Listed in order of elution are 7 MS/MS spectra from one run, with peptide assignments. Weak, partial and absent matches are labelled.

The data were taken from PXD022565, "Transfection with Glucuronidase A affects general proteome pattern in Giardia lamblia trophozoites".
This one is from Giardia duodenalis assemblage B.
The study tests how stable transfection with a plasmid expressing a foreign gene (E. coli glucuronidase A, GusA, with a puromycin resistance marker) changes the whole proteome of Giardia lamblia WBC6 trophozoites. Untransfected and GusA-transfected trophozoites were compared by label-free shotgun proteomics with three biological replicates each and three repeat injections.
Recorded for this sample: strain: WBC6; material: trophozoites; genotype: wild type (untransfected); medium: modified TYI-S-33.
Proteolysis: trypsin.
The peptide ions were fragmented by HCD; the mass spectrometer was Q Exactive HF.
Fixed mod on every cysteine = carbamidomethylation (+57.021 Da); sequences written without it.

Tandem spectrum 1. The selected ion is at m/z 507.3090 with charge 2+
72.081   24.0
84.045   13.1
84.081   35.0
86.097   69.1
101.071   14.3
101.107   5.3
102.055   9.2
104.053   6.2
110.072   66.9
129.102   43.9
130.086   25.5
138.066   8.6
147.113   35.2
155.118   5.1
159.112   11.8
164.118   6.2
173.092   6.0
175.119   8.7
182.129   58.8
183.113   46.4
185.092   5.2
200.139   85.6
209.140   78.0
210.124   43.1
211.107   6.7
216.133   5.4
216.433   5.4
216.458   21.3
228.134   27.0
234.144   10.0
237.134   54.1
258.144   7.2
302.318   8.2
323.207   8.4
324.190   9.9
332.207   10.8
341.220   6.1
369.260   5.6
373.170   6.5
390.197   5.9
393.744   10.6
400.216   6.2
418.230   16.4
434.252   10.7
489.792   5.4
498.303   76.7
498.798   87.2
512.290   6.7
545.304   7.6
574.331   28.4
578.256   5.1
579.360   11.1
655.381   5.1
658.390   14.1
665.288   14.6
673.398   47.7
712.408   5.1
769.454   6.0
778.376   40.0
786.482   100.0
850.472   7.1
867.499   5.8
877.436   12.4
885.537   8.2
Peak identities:
147.113,y1+ +K
234.144,y2+ +S
418.230,y4+ +PS
574.331,y5+ +R
673.398,y6+ +V
786.482,y7+ +I
393.744,y7++
885.537,y8+ +V
228.134,b2+ +QV
341.220,b3+ +I
867.499,b8+
434.252,b8++
129.102,y1-H2O+
130.086,y1-NH3+
216.133,y2-H2O+
400.216,y4-H2O+
655.381,y6-H2O+
769.454,y7-NH3+
210.124,b2-H2O+
211.107,b2-NH3+
323.207,b3-H2O+
324.190,b3-NH3+
579.360,b5-NH3+
850.472,b8-NH3+
101.071,a1+
200.139,a2+
498.303,precursor-H2O++
498.798,precursor-NH3++
185.092,int. PS
369.260,int. IVR
72.081,V immonium
84.045,Q-NH3 immonium
84.081,K-NH3 immonium
86.097,L/I immonium
101.107,K immonium
Top candidate: QVIVRPSSK, probability 0.99
Modified residues: none; Elemental formula: C44H80N14O13; Monoisotopic mass: 1012.6029 Da; Explained intensity: 63%; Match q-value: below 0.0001
Likely co-fragmented peptide: HVISGMNEK/2 at m/z 507.75, with b2+ 237.134, y3+ 390.197, y5+ 578.256, y6+ 665.288, y7+ 778.376

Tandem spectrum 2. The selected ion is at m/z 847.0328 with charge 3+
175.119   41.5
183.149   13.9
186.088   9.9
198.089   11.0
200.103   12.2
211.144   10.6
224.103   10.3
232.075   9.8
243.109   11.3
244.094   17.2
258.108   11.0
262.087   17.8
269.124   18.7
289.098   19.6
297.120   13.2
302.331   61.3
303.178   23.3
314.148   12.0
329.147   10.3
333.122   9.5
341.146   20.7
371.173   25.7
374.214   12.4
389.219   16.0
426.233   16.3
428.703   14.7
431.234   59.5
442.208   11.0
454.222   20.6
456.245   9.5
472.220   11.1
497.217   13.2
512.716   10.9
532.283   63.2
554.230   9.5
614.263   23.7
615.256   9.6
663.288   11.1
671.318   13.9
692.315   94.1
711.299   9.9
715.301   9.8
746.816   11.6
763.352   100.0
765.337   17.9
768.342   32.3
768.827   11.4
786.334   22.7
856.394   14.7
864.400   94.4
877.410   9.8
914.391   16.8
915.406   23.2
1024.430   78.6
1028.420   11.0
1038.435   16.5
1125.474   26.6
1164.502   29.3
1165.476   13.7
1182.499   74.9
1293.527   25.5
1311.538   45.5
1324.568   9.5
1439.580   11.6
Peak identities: no assignments
Top candidate: no confident match

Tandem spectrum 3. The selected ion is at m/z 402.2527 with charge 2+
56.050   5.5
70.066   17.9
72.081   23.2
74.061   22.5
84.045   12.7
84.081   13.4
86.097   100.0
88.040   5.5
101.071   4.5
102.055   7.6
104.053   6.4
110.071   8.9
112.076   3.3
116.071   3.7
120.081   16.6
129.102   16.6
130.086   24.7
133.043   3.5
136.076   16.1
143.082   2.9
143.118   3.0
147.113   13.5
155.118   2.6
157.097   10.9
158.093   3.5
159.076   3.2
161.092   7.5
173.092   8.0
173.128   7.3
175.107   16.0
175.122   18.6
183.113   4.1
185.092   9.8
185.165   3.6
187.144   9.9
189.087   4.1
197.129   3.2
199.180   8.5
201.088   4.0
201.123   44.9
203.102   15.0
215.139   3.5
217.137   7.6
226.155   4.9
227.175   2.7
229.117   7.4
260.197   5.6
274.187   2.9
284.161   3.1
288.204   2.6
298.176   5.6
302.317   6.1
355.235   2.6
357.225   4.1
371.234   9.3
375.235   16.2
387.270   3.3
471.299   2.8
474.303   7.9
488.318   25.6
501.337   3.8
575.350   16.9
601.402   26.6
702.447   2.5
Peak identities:
288.204,y2+ +IR
375.235,y3+ +S
488.318,y4+ +L
601.402,y5+ +L
702.447,y6+ +T
203.102,b2+ +TT
158.093,y1-NH3+
357.225,y3-H2O+
185.092,b2-H2O+
298.176,b3-H2O+
74.061,a1+
175.107,a2+
86.097,L/I immonium
Top candidate: TTLLSIR, probability 0.99
Modified residues: none; Elemental formula: C35H66N10O11; Monoisotopic mass: 802.4913 Da; Explained intensity: 36%; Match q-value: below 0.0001

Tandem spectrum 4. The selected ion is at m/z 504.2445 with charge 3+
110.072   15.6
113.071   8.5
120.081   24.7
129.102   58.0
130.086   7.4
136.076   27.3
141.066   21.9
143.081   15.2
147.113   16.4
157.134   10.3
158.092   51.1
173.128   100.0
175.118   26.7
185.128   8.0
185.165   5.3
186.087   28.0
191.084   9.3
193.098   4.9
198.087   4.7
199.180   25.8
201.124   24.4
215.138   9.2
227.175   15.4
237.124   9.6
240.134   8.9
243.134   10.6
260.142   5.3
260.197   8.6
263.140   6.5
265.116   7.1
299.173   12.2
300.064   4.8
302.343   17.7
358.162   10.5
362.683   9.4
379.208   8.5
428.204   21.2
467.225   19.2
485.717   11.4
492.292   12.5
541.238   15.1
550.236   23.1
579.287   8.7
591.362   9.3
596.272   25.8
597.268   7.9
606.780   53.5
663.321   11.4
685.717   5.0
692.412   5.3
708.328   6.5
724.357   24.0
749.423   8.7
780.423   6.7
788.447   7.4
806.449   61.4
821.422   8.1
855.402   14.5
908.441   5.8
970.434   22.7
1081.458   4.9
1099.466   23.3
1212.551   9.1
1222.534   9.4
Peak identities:
175.118,y1+ +R
467.225,y3+ +YE
596.272,y4+ +E
724.357,y5+ +K
362.683,y5++
855.402,y6+ +M
428.204,y6++
970.434,y7+ +D
485.717,y7++
1099.466,y8+ +E
550.236,y8++
1212.551,y9+ +L
606.780,y9++
663.321,y10++ +I
186.087,b2+ +NA
299.173,b3+ +I
1081.458,y8-H2O+
541.238,y8-H2O++
158.092,a2+
157.134,int. AI-CO
185.128,int. AI
199.180,int. IL-CO
215.138,int. LE-CO
227.175,int. IL
243.134,int. LE
260.142,int. MK
358.162,int. LED
136.076,Y immonium
Top candidate: NAILEDMKEYER, probability 0.99
Modified residues: none; Elemental formula: C64H103N17O23S; Monoisotopic mass: 1509.7133 Da; Explained intensity: 49%; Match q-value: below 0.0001

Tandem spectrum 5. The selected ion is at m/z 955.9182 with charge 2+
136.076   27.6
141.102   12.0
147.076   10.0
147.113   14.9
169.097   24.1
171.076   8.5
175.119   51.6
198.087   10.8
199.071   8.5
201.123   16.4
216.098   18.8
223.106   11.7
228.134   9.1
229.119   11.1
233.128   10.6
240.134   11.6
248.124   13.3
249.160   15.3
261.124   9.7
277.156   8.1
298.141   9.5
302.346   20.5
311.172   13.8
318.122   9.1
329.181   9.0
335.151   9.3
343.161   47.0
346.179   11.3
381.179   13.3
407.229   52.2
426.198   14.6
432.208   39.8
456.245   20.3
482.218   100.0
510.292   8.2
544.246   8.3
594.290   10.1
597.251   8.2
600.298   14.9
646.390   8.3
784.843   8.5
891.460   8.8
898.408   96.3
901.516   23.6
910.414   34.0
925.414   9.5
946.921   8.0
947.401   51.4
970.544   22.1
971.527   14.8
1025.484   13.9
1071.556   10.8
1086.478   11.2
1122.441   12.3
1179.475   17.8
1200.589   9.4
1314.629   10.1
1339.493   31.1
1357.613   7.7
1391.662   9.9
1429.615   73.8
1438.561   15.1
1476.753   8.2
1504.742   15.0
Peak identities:
175.119,y1+ +R
335.151,y2+ +C
482.218,y3+ +F
597.251,y4+ +D
784.843,y12++
898.408,y14++ +LN
229.119,b2+ +DL
343.161,b3+ +N
456.245,b4+ +L
1429.615,b12+
318.122,y2-NH3+
1122.441,y8-NH3+
1179.475,y9-NH3+
1339.493,y10-NH3+
1438.561,y11-NH3+
201.123,a2+
946.921,precursor-H2O++
947.401,precursor-NH3++
228.134,int. LN
Top candidate: DLNLVCGPCREDFCR, probability 0.99
Modified residues: only the fixed ones; Elemental formula: C77H123N25O26S3; Monoisotopic mass: 1909.8233 Da; Explained intensity: 48%; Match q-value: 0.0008

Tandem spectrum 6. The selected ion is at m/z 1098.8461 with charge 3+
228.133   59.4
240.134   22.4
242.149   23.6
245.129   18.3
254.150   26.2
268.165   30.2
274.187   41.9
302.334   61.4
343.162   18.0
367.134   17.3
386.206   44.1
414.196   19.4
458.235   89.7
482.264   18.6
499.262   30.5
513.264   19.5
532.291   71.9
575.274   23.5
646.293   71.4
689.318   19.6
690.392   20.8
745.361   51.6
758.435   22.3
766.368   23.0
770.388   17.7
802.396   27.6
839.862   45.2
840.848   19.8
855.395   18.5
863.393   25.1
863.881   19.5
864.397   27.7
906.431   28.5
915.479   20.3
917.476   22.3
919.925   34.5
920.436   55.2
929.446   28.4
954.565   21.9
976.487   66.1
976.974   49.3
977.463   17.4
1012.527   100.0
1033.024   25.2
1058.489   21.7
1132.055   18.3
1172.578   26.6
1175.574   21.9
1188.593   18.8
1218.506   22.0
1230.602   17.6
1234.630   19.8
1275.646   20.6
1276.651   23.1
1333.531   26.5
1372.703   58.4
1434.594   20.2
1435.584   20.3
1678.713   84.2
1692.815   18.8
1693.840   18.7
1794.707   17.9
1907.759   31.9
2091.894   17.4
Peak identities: no assignments
Top candidate: no peptide assigned

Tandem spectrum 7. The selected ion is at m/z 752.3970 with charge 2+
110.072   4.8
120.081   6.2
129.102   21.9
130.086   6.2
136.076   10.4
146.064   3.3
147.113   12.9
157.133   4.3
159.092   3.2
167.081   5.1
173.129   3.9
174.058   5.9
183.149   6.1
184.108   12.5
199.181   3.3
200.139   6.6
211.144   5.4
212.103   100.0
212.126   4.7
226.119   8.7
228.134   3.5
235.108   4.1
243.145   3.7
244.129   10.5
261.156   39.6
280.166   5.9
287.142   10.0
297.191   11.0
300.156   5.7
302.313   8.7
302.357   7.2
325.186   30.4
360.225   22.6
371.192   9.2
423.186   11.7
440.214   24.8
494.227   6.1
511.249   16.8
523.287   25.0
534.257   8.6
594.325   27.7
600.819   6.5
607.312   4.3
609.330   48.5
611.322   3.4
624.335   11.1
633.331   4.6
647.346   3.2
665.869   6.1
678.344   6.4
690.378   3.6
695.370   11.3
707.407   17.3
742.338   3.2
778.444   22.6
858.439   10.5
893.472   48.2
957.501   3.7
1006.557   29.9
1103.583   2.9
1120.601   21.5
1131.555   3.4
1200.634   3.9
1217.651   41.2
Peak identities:
147.113,y1+ +K
261.156,y2+ +N
360.225,y3+ +V
523.287,y4+ +Y
594.325,y5+ +A
707.407,y6+ +L
778.444,y7+ +A
893.472,y8+ +D
1006.557,y9+ +I
1120.601,y10+ +N
1217.651,y11+ +P
609.330,y11++
665.869,y12++ +L
174.058,b1+ +[Acetyl]-M
287.142,b2+ +L
611.322,b5+ +PNI
129.102,y1-H2O+
130.086,y1-NH3+
243.145,y2-H2O+
244.129,y2-NH3+
690.378,y6-NH3+
1200.634,y11-NH3+
600.819,y11-NH3++
146.064,a1+
183.149,int. LP-CO
184.108,int. PN-CO
200.139,int. NI-CO
211.144,int. LP
212.103,int. PN
228.134,int. NI
235.108,int. AY
300.156,int. IDA
325.186,int. LPN
371.192,int. DALA
440.214,int. PNID
511.249,int. PNIDA
624.335,int. PNIDAL
136.076,Y immonium
Top candidate: [Acetyl]-MLPNIDALAYVNK, probability 0.99
Modified residues: acetylation on the N-terminus; Elemental formula: C68H110N16O20S; Monoisotopic mass: 1502.7803 Da; Explained intensity: 81%; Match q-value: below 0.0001